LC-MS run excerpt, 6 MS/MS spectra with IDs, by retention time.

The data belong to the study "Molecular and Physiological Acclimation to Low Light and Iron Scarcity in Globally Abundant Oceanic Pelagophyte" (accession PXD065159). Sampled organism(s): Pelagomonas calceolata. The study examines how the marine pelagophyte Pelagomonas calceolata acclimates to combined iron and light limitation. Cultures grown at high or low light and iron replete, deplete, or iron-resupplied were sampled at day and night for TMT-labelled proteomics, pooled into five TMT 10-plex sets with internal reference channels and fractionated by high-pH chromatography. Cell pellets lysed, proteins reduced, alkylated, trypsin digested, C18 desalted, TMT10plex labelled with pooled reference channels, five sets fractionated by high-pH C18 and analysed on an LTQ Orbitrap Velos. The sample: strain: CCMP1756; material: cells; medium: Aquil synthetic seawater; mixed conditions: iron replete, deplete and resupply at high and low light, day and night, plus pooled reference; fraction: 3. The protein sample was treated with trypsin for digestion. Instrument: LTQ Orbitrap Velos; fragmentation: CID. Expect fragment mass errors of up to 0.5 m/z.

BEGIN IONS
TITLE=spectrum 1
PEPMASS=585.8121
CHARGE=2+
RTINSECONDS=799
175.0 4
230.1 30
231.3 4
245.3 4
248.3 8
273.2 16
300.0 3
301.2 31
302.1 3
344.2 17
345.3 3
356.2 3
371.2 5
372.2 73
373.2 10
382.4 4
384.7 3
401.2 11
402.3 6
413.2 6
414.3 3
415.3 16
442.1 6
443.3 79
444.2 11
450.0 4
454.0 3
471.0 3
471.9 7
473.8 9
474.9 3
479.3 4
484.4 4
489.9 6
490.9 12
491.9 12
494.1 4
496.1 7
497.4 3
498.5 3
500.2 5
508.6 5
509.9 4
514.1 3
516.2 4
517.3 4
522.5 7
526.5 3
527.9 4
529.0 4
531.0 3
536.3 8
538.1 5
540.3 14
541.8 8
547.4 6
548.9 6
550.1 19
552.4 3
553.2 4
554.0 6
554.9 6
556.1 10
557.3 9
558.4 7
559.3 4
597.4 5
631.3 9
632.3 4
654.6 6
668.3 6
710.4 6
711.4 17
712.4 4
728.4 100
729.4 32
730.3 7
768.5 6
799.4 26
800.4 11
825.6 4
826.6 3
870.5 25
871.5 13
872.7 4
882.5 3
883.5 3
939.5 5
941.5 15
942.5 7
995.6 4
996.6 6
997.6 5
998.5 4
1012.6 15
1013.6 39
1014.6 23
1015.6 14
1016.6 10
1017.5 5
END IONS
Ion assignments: 728.4 y_10; 443.3 b_3; 372.2 b_2; 729.4 y_10 13C; 301.2 b_1; 799.4 y_11; 870.5 y_12; 344.2 a_2; 711.4 b_7; 415.3 a_3; 273.2 a_1; 540.3 b_4; 871.5 y_12 13C; 444.2 b_3 13C; 800.4 y_11 13C; 373.2 b_2 13C; 631.3 y_9; 768.5 b_8; 996.6 b_12; 597.4 b_5; 500.2 y_7-NH3; 939.5 b_11; 825.6 b_9; 712.4 b_7 13C; 517.3 y_7; 175.0 y_1; 632.3 y_9 13C; 882.5 b_10
Assignment: [+229.1629]-AAAPGGGGGGGGR, 0.99
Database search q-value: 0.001; Measured neutral mass: 1169.610 Da

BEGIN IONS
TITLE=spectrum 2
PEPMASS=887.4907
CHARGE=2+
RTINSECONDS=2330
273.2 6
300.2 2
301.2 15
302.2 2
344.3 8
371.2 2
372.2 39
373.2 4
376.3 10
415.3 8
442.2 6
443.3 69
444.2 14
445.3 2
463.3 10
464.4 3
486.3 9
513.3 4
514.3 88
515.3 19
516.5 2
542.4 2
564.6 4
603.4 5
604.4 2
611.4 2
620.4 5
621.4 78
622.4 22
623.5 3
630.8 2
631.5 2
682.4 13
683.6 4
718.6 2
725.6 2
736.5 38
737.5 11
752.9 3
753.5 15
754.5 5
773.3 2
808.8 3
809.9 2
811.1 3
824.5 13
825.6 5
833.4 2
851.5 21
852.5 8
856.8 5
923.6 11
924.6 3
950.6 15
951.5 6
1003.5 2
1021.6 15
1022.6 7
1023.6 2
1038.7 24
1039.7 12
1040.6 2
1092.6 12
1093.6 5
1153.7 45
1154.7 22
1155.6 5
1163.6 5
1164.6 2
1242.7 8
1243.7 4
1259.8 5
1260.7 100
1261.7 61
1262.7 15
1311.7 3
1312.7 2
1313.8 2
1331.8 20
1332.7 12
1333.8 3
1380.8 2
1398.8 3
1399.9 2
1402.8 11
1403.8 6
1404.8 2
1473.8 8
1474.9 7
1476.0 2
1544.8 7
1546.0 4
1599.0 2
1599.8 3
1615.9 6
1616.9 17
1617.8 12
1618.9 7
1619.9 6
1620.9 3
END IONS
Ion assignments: 1260.7 y_11; 514.3 b_4; 621.4 y_4; 443.3 b_3; 1261.7 y_11 13C; 1153.7 b_11; 372.2 b_2; 736.5 y_5; 1038.7 b_10; 622.4 y_4 13C; 1154.7 b_11 13C; 851.5 y_6; 1331.8 y_12; 515.3 b_4 13C; 301.2 b_1; 1021.6 y_8; 950.6 y_7; 753.5 b_7; 444.2 b_3 13C; 824.5 b_8; 682.4 b_6; 1092.6 y_9; 1039.7 b_10 13C; 1332.7 y_12 13C; 1402.8 y_13; 923.6 b_9; 376.3 y_1; 463.3 y_2; 486.3 a_4; 344.3 a_2; 1473.8 y_14; 1242.7 y_11-H2O; 415.3 a_3; 852.5 y_6 13C; 1022.6 y_8 13C; 1474.9 y_14 13C; 1403.8 y_13 13C; 273.2 a_1; 951.5 y_7 13C; 1163.6 y_10; 603.4 y_4-H2O; 1093.6 y_9 13C; 754.5 b_7 13C; 825.6 b_8 13C; 683.6 b_6 13C; 373.2 b_2 13C; 924.6 b_9 13C; 1398.8 b_14; 464.4 y_2 13C; 1311.7 b_13; 611.4 b_5; 1164.6 y_10 13C; 1313.8 y_12-H2O; 1312.7 b_13 13C; 1399.9 b_14 13C
Assignment: [+229.1629]-AAAAPAAAVDDGTSK[+229.1629], 0.99
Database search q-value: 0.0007; Measured neutral mass: 1772.967 Da

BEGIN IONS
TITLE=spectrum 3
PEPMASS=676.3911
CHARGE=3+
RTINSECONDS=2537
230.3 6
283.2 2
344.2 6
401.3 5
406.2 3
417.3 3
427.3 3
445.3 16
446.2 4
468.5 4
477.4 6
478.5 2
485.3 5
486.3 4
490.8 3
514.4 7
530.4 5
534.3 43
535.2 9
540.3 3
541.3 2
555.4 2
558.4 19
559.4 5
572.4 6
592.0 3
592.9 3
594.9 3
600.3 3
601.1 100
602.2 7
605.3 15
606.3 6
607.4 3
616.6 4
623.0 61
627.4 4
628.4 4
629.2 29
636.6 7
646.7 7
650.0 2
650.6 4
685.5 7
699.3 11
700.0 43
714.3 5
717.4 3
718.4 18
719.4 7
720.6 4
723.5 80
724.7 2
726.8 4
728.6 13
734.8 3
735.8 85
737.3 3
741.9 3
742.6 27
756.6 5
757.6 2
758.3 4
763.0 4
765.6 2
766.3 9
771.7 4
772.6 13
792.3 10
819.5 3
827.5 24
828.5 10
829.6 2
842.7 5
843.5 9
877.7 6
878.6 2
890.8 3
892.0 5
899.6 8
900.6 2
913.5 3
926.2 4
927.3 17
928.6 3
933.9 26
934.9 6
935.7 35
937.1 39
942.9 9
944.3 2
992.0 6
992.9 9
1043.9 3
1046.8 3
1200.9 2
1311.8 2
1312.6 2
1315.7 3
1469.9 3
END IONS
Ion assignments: 601.1 y_10²⁺; 735.8 y_13²⁺; 827.5 b_6; 558.4 b_3; 927.3 b_15²⁺; 445.3 b_2; 728.6 b_10²⁺; 792.3 y_14²⁺; 828.5 b_6 13C; 843.5 y_9; 685.5 y_7; 636.6 b_8²⁺; 344.2 b_1; 877.7 b_14²⁺; 572.4 y_6; 485.3 y_5; 756.6 y_8; 559.4 b_3 13C; 530.4 a_3; 842.7 y_15²⁺; 446.2 b_2 13C; 417.3 a_2; 1469.9 y_13; 427.3 b_2-H2O; 1315.7 y_11; 757.6 y_8 13C
Assignment: [+229.1629]-NTIPGDK[+229.1629]SALSPGGVR, 0.95
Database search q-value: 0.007; Measured neutral mass: 2026.151 Da

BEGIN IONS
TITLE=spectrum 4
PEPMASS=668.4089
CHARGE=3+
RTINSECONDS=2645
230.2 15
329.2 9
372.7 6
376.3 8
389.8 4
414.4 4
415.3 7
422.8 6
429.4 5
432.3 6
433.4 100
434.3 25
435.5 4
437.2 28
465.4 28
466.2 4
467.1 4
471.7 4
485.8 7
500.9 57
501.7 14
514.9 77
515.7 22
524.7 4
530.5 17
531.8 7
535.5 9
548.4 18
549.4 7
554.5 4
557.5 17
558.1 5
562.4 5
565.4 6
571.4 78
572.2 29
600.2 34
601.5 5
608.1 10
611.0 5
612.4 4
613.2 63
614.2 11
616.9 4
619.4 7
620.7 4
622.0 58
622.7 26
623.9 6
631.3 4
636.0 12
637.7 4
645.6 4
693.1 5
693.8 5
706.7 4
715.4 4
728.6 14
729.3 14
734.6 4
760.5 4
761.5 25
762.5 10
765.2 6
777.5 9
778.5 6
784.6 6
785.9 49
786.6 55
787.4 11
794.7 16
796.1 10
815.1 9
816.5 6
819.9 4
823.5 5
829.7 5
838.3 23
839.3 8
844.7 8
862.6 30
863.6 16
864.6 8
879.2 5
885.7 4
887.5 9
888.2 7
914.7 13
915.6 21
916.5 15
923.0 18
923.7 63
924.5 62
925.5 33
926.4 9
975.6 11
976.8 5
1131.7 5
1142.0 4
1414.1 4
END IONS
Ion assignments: 433.4 y_2; 571.4 b_7²⁺; 514.9 b_6²⁺; 613.2 b_8-H2O²⁺; 622.0 b_8²⁺; 785.9 b_11²⁺; 862.6 y_6; 437.2 b_4²⁺; 465.4 b_5²⁺; 434.3 y_2 13C; 761.5 y_5; 838.3 y_12²⁺; 548.4 y_3; 557.5 y_9-H2O²⁺; 863.6 y_6 13C; 728.6 b_10²⁺; 975.6 y_7; 762.5 y_5 13C; 329.2 b_1; 376.3 y_1; 844.7 a_4 or y_6-H2O; 549.4 y_3 13C; 1131.7 y_9; 976.8 y_7 13C; 1142.0 b_7
Assignment: [+229.1629]-VGK[+229.1629]EGVITVNDGK[+229.1629], 0.99
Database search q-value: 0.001; Measured neutral mass: 2002.205 Da

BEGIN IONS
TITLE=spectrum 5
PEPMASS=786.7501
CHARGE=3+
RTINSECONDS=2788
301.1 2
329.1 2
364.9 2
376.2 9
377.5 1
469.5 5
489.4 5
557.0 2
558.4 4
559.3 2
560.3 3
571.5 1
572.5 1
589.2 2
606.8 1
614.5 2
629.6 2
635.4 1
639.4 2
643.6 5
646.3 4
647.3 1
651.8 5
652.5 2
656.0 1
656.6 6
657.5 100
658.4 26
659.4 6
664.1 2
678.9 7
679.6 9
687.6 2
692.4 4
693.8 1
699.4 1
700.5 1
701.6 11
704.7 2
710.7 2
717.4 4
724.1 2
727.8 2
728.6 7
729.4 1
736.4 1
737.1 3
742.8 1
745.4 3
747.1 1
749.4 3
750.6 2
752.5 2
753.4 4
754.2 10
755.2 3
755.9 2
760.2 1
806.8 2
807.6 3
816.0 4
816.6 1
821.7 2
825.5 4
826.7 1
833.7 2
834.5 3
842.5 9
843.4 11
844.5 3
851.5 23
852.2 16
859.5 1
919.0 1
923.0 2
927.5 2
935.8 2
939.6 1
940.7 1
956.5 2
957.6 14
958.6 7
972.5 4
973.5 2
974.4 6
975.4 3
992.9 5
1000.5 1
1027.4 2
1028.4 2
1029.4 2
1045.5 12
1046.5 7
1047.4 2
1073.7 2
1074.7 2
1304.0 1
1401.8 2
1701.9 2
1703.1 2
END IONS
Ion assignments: 657.5 y_4 or b_5; 851.5 y_15²⁺ or b_16²⁺; 957.6 y_7; 1045.5 a_9; 701.6 b_13²⁺; 843.4 y_6; 754.2 b_6; 842.5 b_16-H2O²⁺ or y_15-H2O²⁺; 376.2 y_1; 728.6 y_5; 958.6 y_7 13C; 489.4 y_2; 651.8 b_12²⁺; 692.4 b_13-H2O²⁺; 972.5 b_8; 558.4 b_4; 816.0 b_15²⁺; 749.4 b_14-H2O²⁺; 844.5 y_6 13C; 560.3 y_3; 755.2 b_6 13C; 1073.7 b_9; 364.9 y_5²⁺; 1074.7 b_9 13C; 973.5 b_8 13C; 729.4 y_5 13C
Assignment: [+229.1629]-AAGEVPAM[+15.9949]TGDGVNDAPALK[+229.1629], 0.99
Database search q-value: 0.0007; Measured neutral mass: 2357.228 Da

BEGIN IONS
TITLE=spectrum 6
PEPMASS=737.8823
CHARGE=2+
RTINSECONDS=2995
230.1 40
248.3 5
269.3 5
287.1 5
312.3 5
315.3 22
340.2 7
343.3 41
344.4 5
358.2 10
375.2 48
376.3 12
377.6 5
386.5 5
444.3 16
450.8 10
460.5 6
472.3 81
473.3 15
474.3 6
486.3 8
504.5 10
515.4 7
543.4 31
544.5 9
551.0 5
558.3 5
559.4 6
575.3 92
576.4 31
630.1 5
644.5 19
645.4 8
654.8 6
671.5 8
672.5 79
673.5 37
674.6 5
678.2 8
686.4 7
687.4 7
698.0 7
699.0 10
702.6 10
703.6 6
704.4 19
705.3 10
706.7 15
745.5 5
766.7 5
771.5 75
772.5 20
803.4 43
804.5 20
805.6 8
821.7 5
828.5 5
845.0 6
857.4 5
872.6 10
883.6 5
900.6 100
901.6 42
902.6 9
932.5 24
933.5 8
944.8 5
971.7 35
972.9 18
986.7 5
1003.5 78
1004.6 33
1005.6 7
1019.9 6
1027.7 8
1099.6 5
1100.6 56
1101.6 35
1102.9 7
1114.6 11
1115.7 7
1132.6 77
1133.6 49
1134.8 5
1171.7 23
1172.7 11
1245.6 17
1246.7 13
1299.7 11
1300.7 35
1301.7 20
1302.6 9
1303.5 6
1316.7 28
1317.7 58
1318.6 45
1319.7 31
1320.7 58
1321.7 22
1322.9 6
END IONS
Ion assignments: 900.6 b_6; 575.3 y_5; 472.3 b_2; 672.5 b_4; 1003.5 y_9; 1132.6 y_10; 771.5 b_5; 1100.6 b_8; 1133.6 y_10 13C; 375.2 y_3; 803.4 y_7; 901.6 b_6 13C; 343.3 b_1; 673.5 b_4 13C; 1101.6 b_8 13C; 971.7 b_7; 1300.7 b_10; 1004.6 y_9 13C; 543.4 b_3; 576.4 y_5 13C; 932.5 y_8; 1171.7 b_9; 315.3 a_1; 804.5 y_7 13C; 772.5 b_5 13C; 1301.7 b_10 13C; 704.4 y_6; 644.5 a_4; 444.3 a_2; 473.3 b_2 13C; 376.3 y_3 13C; 1172.7 b_9 13C; 1114.6 y_10-H2O; 358.2 y_3-NH3; 872.6 a_6; 705.3 y_6 13C; 504.5 y_4; 544.5 b_3 13C; 486.3 y_4-H2O; 933.5 y_8 13C; 1115.7 y_10-H2O 13C; 687.4 y_6-NH3; 686.4 y_6-H2O; 515.4 a_3; 287.1 y_2-NH3; 558.3 y_5-NH3
Assignment: [+229.1629]-IEAEVEAEAER, 0.99
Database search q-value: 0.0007; Measured neutral mass: 1473.750 Da